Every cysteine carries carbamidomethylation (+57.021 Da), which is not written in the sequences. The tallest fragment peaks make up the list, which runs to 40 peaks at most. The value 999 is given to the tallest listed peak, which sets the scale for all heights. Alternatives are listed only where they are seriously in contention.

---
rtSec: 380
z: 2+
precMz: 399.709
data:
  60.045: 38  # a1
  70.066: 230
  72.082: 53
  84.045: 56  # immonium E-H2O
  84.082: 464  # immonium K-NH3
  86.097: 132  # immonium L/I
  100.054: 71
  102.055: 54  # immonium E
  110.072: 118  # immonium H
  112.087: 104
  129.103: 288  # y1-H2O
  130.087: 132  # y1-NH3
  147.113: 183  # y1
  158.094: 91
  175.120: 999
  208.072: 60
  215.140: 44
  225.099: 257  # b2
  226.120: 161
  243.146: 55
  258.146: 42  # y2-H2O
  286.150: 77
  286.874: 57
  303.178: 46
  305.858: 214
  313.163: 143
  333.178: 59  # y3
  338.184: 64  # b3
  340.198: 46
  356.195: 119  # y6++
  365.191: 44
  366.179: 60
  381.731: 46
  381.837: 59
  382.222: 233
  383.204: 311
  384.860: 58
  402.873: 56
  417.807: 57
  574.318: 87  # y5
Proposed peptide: SHLQGEK, secure
Elemental formula: C33H55N11O12
Matched intensity: 38%
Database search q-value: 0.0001
Protein's organism: Homo sapiens
Measured neutral mass: 797.403 Da
Stretches of unproven order: G5-E6

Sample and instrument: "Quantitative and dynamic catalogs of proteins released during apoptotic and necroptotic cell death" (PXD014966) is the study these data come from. The biological material was derived from Homo sapiens. The study maps proteins released by human myeloid cells undergoing TNF-induced apoptosis or necroptosis using label-free proteomics in time-course experiments. These runs are total proteomes of cells treated with vehicle, a caspase inhibitor, or TNF plus a SMAC mimetic for 1 to 7 hours. The sample: time: 7 h; method: label-free. Peptides were generated by digestion with trypsin. Spectra were acquired by HCD fragmentation.